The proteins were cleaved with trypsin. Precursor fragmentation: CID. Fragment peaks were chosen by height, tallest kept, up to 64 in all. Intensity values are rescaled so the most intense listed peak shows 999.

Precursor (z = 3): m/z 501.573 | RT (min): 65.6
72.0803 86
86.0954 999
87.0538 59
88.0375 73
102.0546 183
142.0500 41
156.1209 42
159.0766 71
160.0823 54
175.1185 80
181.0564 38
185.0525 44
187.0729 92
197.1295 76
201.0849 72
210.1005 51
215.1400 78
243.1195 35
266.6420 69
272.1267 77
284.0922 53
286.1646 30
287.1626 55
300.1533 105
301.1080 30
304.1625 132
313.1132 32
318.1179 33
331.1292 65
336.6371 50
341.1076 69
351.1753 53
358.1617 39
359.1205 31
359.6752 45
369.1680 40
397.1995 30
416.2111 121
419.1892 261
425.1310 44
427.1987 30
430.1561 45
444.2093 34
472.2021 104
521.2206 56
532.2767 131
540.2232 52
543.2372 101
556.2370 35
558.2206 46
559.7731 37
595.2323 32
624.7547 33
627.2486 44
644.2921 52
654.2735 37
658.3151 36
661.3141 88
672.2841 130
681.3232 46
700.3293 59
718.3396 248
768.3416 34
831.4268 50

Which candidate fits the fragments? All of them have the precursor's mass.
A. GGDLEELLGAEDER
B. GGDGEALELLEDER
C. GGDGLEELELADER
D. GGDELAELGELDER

GGDELAELGELDER, listed as D. Match counts for b and y ions: 5 for A, 5 for B, 4 for C and 15 for D.

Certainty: 0.99
Peak identities: immonium L/I 86.0954 | a2+ 87.0538 | immonium E 102.0546 | internal GE-CO 159.0766 | y1+ 175.1185 | internal GE 187.0729 | y3++ 210.1005 | y4++ 266.6420 | internal ELG 300.1533 | y2+ 304.1625 | b4-H2O+ 341.1076 | internal DEL 358.1617 | b4+ 359.1205 | y6++ 359.6752 | y7++ 416.2111 | y3+ 419.1892 | a5+ 444.2093 | b5+ 472.2021 | y4+ 532.2767 | b6+ 543.2372 | y5-NH3+ 644.2921 | b7-H2O+ 654.2735 | y5+ 661.3141 | b7+ 672.2841 | y6-H2O+ 700.3293 | y6+ 718.3396 | y7+ 831.4268